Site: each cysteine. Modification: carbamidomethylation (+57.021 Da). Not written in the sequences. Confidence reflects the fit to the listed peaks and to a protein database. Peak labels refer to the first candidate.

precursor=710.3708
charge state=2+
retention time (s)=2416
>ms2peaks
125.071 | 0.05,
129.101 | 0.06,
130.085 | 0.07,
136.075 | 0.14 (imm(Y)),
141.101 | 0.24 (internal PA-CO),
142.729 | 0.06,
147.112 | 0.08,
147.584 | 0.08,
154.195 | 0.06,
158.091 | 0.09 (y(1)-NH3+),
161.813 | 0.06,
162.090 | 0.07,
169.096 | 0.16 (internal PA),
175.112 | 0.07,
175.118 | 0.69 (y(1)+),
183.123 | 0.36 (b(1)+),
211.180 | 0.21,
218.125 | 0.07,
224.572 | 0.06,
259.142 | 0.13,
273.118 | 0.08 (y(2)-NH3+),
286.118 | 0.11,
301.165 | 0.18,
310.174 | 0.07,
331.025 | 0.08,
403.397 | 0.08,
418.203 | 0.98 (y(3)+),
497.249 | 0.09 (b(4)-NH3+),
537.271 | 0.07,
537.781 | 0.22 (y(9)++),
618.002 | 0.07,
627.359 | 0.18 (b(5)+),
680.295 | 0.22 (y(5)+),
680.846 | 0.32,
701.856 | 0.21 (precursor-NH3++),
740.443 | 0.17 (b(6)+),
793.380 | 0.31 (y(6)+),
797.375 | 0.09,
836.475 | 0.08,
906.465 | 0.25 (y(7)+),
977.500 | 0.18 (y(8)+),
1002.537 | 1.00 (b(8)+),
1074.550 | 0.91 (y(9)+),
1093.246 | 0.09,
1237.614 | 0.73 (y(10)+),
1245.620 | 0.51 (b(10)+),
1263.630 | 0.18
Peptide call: [Delta:H(2)C(2)]-RYPAIIFDQDR
Est. probability: 90%
Mods: an acetaldehyde adduct on the N-terminus | Mass error: -2.5 ppm | Matched intensity: 75% | Bond coverage: 8 of 10 | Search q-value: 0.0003 | Protein match: Probable ATP-binding protein YbiT (Fjoh_4550, A5FB71) | Location: 301-311 | Species: Flavobacterium johnsoniae

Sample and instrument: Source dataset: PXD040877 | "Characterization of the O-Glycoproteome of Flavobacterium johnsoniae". The specimen is from Flavobacterium johnsoniae UW101. Sample details: strain: UW101; extract: SDS-PAGE gel bands, trypsin digest. Protease for the digest: trypsin. Acquired on Orbitrap Fusion Lumos.